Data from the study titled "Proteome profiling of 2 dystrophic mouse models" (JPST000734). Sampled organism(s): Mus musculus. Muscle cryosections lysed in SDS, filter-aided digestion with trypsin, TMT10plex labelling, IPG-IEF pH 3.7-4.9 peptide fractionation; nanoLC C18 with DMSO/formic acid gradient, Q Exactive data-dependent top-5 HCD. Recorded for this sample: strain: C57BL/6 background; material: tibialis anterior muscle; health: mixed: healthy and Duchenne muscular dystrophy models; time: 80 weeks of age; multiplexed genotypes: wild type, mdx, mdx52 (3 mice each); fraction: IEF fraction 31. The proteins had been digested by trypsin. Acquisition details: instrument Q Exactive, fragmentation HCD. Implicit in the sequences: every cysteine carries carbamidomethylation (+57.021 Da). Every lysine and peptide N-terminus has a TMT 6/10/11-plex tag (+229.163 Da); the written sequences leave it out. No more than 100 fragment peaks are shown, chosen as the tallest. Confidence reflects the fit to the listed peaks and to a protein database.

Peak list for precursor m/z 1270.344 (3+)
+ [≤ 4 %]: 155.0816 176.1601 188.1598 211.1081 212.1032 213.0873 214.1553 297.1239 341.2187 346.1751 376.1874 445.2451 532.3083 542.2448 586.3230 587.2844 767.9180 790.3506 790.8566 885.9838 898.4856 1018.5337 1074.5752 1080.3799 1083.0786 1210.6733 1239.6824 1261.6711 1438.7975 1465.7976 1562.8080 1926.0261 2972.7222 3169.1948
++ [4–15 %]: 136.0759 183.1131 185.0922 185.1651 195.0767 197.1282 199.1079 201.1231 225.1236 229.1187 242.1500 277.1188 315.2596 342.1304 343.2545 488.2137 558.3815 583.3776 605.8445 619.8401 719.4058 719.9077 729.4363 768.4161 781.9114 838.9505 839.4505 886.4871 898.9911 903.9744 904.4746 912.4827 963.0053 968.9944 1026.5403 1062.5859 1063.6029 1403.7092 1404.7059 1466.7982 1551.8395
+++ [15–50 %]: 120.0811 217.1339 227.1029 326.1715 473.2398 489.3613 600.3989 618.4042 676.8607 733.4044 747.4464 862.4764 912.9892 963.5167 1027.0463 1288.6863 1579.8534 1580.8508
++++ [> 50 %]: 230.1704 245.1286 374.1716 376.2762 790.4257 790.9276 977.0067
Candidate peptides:
1. LTRPGSSYFNLNPFEVLQIDPEVTDEEIK [99%]
Modified residues: only the fixed ones; Chemical formula: C167[13C]8H272N38[15N]2O54; Theoretical neutral mass: 3807.9977 Da; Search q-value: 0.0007; Source protein: DnaJ homolog subfamily C member 8 (Dnajc8, Q6NZB0); Organism: Mus musculus; Precursor neutral mass: 3808.010 Da; Order taken from the database: T2-R3, P4-F9, Q18-I19, P21-E22
Peak assignments: 376.2762: y(1) | 489.3613: y(2) | 618.4042: y(3) | 747.4464: y(4) | 862.4764: y(5) | 963.5167: y(6) | 1062.5859: y(7) | 1288.6863: y(9) | 1403.7092: y(10) | 343.2545: b(1) | 600.3989: b(3) | 619.8401: b(9) 2+ | 676.8607: b(10) 2+ | 1465.7976: b(11) | 733.4044: b(11) 2+ | 1579.8534: b(12) | 790.4257: b(12) 2+ | 838.9505: b(13) 2+ | 912.4827: b(14) 2+ | 977.0067: b(15) 2+ | 1026.5403: b(16) 2+ | 1083.0786: b(17) 2+ | 729.4363: y(4)-H2O | 583.3776: b(3)-NH3 | 1074.5752: b(8)-NH3 | 1562.8080: b(12)-NH3 | 781.9114: b(12)-NH3 2+ | 903.9744: b(14)-NH3 2+ | 315.2596: a(1) | 1551.8395: a(12) | 155.0816: int. PG | 183.1131: int. VT-H2O | 185.0922: int. DP-CO | 199.1079: int. PE-CO | 201.1231: int. VT | 211.1081: int. EV-H2O | 212.1032: int. NP | 213.0873: int. DP | 214.1553: int. LQ-CO | 217.1339: int. PF-CO | 227.1029: int. PE | 229.1187: int. EV | 242.1500: int. LQ | 245.1286: int. PF | 277.1188: int. FE | 326.1715: int. IDP | 341.2187: int. VLQ | 342.1304: int. DPE | 374.1716: int. PFE | 376.1874: int. FEV | 473.2398: int. PFEV | 488.2137: int. NPFE | 542.2448: int. PEVTD | 586.3230: int. PFEVL | 120.0811: imm. F | 136.0759: imm. Y | 230.1704: whole tag | 790.9276: b(12) 2+ isotope | 839.4505: b(13) 2+ isotope | 1404.7059: y(10) isotope | 1580.8508: b(12) isotope